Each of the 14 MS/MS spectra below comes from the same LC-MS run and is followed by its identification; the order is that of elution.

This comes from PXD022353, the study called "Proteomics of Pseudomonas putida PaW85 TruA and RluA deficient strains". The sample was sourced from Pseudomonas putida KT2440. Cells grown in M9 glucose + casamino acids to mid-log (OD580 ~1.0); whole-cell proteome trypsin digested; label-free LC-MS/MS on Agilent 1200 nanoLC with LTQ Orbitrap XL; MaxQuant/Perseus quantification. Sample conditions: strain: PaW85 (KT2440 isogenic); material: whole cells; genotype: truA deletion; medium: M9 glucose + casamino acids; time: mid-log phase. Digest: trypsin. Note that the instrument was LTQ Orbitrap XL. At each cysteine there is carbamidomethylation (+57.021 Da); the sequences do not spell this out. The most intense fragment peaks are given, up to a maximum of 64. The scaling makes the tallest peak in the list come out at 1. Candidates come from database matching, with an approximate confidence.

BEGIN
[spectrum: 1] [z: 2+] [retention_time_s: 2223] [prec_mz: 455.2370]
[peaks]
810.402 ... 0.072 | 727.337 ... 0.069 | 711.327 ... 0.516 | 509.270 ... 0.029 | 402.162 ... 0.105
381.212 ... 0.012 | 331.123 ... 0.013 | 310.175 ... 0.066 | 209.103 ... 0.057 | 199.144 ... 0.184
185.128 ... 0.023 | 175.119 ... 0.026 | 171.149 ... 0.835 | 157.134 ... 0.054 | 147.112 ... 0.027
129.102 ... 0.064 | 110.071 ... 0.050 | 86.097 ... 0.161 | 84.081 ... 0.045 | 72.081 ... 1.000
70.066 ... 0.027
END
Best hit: VVSDQAYK
Estimated confidence: 0.99
PTMs: none | Explained intensity: 86% | Bonds covered: 6 of 7 | From protein: Sorbitol dehydrogenase (PP_1660, Q88MB4)
Fragment ions:
m/z 72.081: Imm-V
m/z 84.081: Imm-K-NH3
m/z 129.102: y1-H2O
m/z 147.112: y1
m/z 171.149: a2
m/z 199.144: b2
m/z 310.175: y2
m/z 331.123: internal SDQ
m/z 381.212: y3
m/z 402.162: internal SDQA
m/z 509.270: y4
m/z 711.327: y6
m/z 810.402: y7

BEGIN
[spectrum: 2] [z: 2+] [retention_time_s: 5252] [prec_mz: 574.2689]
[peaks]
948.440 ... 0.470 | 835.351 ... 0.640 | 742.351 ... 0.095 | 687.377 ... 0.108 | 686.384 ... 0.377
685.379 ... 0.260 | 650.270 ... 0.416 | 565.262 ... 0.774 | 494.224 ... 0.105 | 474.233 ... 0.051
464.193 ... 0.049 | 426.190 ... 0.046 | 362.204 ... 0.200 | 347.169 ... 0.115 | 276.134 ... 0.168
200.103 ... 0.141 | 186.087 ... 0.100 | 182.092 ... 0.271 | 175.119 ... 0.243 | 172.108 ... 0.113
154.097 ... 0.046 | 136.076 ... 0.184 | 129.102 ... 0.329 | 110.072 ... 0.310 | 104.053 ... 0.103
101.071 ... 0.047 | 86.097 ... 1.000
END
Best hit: QAIGQWCER
Estimated confidence: 0.99
PTMs: only the fixed ones | Explained intensity: 63% | Bonds covered: 5 of 8 | From protein: N-succinyl-L,L-diaminopimelate aminotransferase alternative (dapC, Q88MI3)
Fragment ions:
m/z 86.097: Imm-L/I
m/z 101.071: a1
m/z 172.108: a2
m/z 175.119: y1
m/z 182.092: b2-H2O
m/z 186.087: internal GQ
m/z 200.103: b2
m/z 464.193: y3
m/z 565.262: parent-H2O++
m/z 650.270: y4
m/z 835.351: y6
m/z 948.440: y7

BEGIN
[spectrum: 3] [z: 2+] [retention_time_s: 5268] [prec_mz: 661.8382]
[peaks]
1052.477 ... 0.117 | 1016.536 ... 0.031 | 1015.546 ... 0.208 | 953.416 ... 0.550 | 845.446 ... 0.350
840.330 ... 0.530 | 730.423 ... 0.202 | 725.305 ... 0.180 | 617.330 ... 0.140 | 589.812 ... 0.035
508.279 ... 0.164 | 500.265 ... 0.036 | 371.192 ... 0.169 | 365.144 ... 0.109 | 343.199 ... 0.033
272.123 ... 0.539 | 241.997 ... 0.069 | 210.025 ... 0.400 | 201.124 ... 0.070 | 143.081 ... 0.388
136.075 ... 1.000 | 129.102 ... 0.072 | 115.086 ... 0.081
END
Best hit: SGYGLDLANERK
Estimated confidence: 0.99
PTMs: none | Explained intensity: 42% | Bonds covered: 6 of 11 | From protein: Imidazolonepropionase (hutI, Q88CZ9)
Fragment ions:
m/z 129.102: y1-H2O
m/z 136.075: Imm-Y
m/z 365.144: b4
m/z 508.279: y9++
m/z 589.812: y10++
m/z 617.330: y5
m/z 730.423: y6
m/z 845.446: y7
m/z 1015.546: y9
Probably mixed in: AAEVIDCATMSR, 2+, precursor 662.30. Ions: b2 143.081, b3 272.123, b4 371.192, y6 725.305, y7 840.330, y8 953.416, y9 1052.477

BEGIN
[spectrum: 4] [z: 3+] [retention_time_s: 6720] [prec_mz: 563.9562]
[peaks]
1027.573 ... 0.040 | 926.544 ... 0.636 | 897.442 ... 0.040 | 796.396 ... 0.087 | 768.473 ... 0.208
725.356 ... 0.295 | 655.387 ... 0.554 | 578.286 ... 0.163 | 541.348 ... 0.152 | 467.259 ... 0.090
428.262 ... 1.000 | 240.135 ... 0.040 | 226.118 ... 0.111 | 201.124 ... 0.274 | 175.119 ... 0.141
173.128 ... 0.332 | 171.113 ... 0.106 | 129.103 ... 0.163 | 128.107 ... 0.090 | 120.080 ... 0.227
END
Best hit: AGPAGIPTQTAFSQSTR
Estimated confidence: 0.90
PTMs: none | Explained intensity: 24% | Bonds covered: 7 of 16 | From protein: Dihydroxy-acid dehydratase (ilvD, Q88CQ2)
Fragment ions:
m/z 120.080: Imm-F
m/z 175.119: y1
m/z 226.118: b3
m/z 467.259: b6
m/z 578.286: y5
m/z 725.356: y6
m/z 796.396: y7
m/z 897.442: y8
Probably mixed in: VTGTLNIPVGR, 2+, precursor 563.83. Ions: b2 201.124, y4 428.262, y5 541.348, y6 655.387, y7 768.473, y9 926.544

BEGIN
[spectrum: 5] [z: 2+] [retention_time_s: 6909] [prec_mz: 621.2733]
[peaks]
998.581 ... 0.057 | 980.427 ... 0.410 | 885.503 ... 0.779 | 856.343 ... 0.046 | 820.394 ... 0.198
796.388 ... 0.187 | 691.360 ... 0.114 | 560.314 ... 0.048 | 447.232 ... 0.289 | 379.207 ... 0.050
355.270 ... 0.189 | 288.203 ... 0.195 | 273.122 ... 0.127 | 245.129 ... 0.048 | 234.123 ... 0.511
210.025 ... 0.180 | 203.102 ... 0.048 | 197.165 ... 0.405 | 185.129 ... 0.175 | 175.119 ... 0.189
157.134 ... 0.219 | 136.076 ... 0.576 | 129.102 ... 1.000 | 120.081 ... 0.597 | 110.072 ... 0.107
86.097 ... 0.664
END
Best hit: NFCEMIGTNR
Estimated confidence: 0.99
PTMs: only the fixed ones | Explained intensity: 41% | Bonds covered: 6 of 9 | From protein: Glutamine--tRNA ligase (glnS, Q88IU5)
Fragment ions:
m/z 86.097: Imm-L/I
m/z 120.081: Imm-F
m/z 175.119: y1
m/z 234.123: a2
m/z 245.129: internal MI
m/z 447.232: y4
m/z 560.314: y5
m/z 691.360: y6
m/z 820.394: y7
m/z 980.427: y8

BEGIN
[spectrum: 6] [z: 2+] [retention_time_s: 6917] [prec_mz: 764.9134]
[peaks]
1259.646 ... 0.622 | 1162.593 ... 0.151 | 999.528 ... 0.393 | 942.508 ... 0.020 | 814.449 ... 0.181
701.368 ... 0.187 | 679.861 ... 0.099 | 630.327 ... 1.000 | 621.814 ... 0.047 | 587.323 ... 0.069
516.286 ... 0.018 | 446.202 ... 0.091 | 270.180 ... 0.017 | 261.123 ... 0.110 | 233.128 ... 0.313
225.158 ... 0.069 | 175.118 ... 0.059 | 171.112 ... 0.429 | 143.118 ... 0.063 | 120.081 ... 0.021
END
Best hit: VAVPYGQLNANQVR
Estimated confidence: 0.99
PTMs: none | Explained intensity: 98% | Bonds covered: 10 of 13 | From protein: Sulphite reductase hemoprotein, beta subunit (cysI, Q88KB9)
Fragment ions:
m/z 143.118: a2
m/z 171.112: b2
m/z 175.118: y1
m/z 233.128: internal PY-CO
m/z 261.123: internal PY
m/z 270.180: b3
m/z 446.202: internal PYGQ
m/z 516.286: y4
m/z 587.323: b6
m/z 621.814: y11-NH3++
m/z 630.327: y11++
m/z 679.861: y12++
m/z 701.368: y6
m/z 814.449: y7
m/z 942.508: b9
m/z 999.528: y9
m/z 1162.593: y10
m/z 1259.646: y11

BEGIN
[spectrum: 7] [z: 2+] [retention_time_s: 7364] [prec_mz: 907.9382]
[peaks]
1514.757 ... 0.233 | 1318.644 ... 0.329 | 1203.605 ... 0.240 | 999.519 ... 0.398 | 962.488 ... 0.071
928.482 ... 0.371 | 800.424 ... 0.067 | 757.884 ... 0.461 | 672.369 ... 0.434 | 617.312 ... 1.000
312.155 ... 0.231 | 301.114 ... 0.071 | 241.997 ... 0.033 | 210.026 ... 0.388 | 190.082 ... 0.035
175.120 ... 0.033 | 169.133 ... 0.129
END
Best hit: DGQPVDGFAGAQPESAIR
Estimated confidence: 0.90
PTMs: none | Explained intensity: 63% | Bonds covered: 8 of 17 | From protein: Thioredoxin (trx, Q88QI2)
Fragment ions:
m/z 175.120: y1
m/z 301.114: b3
m/z 312.155: internal PVD
m/z 672.369: y6
m/z 757.884: y15++
m/z 800.424: y7
m/z 928.482: y9
m/z 999.519: y10
m/z 1203.605: y12
m/z 1318.644: y13
m/z 1514.757: y15

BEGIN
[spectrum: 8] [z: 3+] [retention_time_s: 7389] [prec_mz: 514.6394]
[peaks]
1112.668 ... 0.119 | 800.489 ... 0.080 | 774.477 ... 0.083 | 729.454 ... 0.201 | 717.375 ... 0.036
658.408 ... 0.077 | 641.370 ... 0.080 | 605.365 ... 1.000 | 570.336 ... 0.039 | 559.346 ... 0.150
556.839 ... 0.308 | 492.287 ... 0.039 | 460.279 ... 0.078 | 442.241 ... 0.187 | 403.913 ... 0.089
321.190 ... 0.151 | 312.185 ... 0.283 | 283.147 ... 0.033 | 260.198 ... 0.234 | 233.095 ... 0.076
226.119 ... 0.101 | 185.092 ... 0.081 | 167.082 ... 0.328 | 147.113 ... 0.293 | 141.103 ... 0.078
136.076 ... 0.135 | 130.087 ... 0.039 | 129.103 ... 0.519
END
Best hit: RGIDKATAAVVAELK
Estimated confidence: 0.99
PTMs: none | Explained intensity: 50% | Bonds covered: 10 of 14 | From protein: Chaperonin GroEL (groEL, Q88N55)
Fragment ions:
m/z 129.103: y1-H2O
m/z 130.087: y1-NH3
m/z 147.113: y1
m/z 260.198: y2
m/z 312.185: b6-H2O++
m/z 321.190: b6++
m/z 442.241: b4
m/z 460.279: y4
m/z 492.287: b10++
m/z 559.346: y5
m/z 570.336: b5
m/z 641.370: b6
m/z 658.408: y6
m/z 729.454: y7
m/z 800.489: y8

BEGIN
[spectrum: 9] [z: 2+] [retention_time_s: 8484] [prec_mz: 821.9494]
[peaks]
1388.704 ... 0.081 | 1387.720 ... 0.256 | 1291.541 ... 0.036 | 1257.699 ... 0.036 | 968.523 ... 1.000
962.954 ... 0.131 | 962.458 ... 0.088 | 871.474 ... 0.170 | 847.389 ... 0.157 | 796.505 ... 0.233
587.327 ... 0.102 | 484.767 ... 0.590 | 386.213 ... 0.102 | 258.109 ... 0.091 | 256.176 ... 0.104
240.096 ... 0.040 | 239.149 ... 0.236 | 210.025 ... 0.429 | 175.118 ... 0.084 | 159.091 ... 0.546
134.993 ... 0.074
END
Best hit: VRPESYDALLIPGGR
Estimated confidence: 0.90
PTMs: none | Explained intensity: 26% | Bonds covered: 4 of 14 | From protein: ThiJ/PfpI family protein (PP_0893, Q88PF7)
Fragment ions:
m/z 175.118: y1
m/z 239.149: b2-NH3
m/z 256.176: b2
m/z 386.213: y4
m/z 796.505: y8
m/z 847.389: b7
m/z 1257.699: b11
m/z 1387.720: y13

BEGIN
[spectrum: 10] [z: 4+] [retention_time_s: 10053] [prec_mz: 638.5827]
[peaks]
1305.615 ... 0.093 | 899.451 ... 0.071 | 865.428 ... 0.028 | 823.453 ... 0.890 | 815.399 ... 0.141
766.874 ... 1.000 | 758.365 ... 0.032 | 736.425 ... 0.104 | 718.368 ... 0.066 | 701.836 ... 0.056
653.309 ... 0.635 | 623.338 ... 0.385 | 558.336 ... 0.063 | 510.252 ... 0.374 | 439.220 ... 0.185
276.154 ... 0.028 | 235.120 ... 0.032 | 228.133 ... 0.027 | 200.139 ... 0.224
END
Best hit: NLPHVDVRDVQGSDPVSLIAYEK
Estimated confidence: 0.90
PTMs: none | Explained intensity: 79% | Bonds covered: 9 of 22 | From protein: Large ribosomal subunit protein uL4 (rplD, Q88QN4)
Fragment ions:
m/z 200.139: a2
m/z 228.133: b2
m/z 235.120: internal PH
m/z 276.154: y2
m/z 439.220: y3
m/z 510.252: y4
m/z 623.338: y5
m/z 736.425: y6
m/z 758.365: b14-NH3++
m/z 766.874: b14++
m/z 815.399: b15++
m/z 823.453: y7
m/z 899.451: b17-H2O++

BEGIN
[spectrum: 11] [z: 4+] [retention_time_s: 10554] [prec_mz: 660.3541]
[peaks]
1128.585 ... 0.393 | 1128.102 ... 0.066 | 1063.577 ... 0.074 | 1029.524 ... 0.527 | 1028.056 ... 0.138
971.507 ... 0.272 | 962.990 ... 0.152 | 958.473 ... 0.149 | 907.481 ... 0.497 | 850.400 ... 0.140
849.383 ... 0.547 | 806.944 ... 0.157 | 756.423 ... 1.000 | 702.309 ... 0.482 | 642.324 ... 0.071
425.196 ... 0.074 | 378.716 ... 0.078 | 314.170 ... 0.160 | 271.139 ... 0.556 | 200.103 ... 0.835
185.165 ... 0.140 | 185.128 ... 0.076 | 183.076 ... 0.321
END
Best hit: AQAIEALQNSPLRWDQLDSLKNK
Estimated confidence: 0.90
PTMs: none | Explained intensity: 48% | Bonds covered: 8 of 22 | From protein: ATP-dependent RNA helicase, specific for 23S rRNA (dbpA, Q88D75)
Fragment ions:
m/z 183.076: b2-NH3
m/z 185.128: internal AI
m/z 200.103: b2
m/z 271.139: b3
m/z 314.170: internal AIE
m/z 806.944: y13++
m/z 907.481: y15++
m/z 962.990: y16-NH3++
m/z 971.507: y16++
m/z 1028.056: y17++
m/z 1063.577: y18++
m/z 1128.102: y19++

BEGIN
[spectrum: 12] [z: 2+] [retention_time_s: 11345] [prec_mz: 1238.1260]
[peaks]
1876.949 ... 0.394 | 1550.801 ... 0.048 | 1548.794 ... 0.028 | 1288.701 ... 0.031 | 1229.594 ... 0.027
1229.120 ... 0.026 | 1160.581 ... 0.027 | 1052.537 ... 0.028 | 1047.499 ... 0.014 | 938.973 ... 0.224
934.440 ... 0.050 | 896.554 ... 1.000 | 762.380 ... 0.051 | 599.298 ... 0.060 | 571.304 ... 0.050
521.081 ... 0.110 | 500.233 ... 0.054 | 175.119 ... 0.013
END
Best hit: LEEAGVPTQFDKLLGDNECLVK
Estimated confidence: 0.90
PTMs: only the fixed ones | Explained intensity: 49% | Bonds covered: 9 of 21 | From protein: Phosphoribosylaminoimidazole-succinocarboxamide synthase (purC, Q88NG9)
Fragment ions:
m/z 500.233: b5
m/z 571.304: a6
m/z 599.298: b6
m/z 762.380: y6
m/z 934.440: y8
m/z 938.973: y16++
m/z 1047.499: y9
m/z 1052.537: y19++
m/z 1160.581: y10
m/z 1229.120: parent-H2O++
m/z 1229.594: parent-NH3++
m/z 1288.701: y11
m/z 1550.801: y13
m/z 1876.949: y16

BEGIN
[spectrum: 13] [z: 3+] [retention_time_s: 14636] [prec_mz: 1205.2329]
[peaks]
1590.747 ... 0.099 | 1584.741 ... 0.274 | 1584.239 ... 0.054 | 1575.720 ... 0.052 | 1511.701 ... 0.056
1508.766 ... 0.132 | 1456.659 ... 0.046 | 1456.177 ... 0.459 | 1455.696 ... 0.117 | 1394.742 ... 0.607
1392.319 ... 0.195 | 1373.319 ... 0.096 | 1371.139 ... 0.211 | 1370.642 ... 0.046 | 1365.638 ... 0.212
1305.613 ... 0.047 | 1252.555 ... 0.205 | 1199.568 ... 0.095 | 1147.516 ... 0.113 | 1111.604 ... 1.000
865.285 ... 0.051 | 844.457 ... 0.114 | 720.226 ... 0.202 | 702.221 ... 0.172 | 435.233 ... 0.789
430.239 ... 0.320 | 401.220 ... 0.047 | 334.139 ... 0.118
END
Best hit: EFGIEQGLMTTIHAYTNDQVLTDVYHSDPYR
Estimated confidence: 0.90
PTMs: none | Explained intensity: 31% | Bonds covered: 8 of 30 | From protein: Glyceraldehyde-3-phosphate dehydrogenase (gapA, Q88P44)
Fragment ions:
m/z 334.139: b3
m/z 435.233: y3
m/z 1147.516: y19++
m/z 1199.568: parent-NH3+++
m/z 1252.555: y10
m/z 1365.638: y11
m/z 1370.642: y23++
m/z 1455.696: y25++
m/z 1511.701: b14-NH3
m/z 1575.720: y13-NH3
m/z 1584.239: y27++

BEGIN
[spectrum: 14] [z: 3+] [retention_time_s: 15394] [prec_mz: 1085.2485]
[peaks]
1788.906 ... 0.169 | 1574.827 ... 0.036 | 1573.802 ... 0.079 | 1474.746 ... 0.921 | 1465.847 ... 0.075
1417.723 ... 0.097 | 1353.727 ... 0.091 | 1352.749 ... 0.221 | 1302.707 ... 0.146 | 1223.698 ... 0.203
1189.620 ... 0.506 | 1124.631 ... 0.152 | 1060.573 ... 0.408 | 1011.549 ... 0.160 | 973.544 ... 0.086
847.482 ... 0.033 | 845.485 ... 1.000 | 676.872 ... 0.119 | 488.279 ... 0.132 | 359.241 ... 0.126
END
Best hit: IIKGAGDADVALVEIGGTVGDIESQPFLEAIR
Estimated confidence: 0.90
PTMs: none | Explained intensity: 97% | Bonds covered: 15 of 31 | From protein: CTP synthase (pyrG, Q88MG1)
Fragment ions:
m/z 359.241: y3
m/z 488.279: y4
m/z 676.872: b14++
m/z 845.485: y7
m/z 973.544: y8
m/z 1011.549: b11
m/z 1060.573: y9
m/z 1124.631: b12
m/z 1189.620: y10
m/z 1223.698: b13
m/z 1302.707: y11
m/z 1352.749: b14
m/z 1417.723: y12
m/z 1465.847: b15
m/z 1474.746: y13
m/z 1573.802: y14
m/z 1788.906: y17